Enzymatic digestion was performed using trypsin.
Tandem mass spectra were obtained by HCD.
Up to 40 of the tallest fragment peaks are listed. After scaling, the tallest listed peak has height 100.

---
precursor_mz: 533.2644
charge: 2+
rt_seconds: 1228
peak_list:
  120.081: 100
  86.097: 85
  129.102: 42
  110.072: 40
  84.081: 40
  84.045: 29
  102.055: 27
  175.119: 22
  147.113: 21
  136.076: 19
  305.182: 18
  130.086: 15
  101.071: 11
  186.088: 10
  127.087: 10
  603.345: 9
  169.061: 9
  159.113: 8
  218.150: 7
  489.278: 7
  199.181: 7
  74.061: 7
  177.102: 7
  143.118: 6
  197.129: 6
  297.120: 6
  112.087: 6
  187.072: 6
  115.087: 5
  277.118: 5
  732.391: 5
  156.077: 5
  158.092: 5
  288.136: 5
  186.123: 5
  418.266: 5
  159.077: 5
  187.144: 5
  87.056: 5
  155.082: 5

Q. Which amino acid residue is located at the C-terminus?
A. Lysine (K)

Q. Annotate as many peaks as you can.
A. {"y1": 147.113, "y2": 218.150, "y3": 305.182, "y4": 418.266, "y6": 603.345, "y7": 732.391, "b2": 187.072, "y1-H2O": 129.102, "y1-NH3": 130.086, "b2-H2O": 169.061, "a1": 102.055, "a2": 159.077, "int(GQ-CO)": 158.092, "int(GQ)": 186.088, "int(FE)": 277.118, "Imm-E-H2O": 84.045, "Imm-K-NH3": 84.081, "Imm-L/I": 86.097, "Imm-Q": 101.071, "Imm-F": 120.081}

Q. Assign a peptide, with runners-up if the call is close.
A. {"EGFEGQISAK": "99%"}

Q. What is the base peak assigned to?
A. The annotation at m/z 120.081 is Imm-F, which stands for the immonium ion of phenylalanine.

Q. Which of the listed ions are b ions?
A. b2.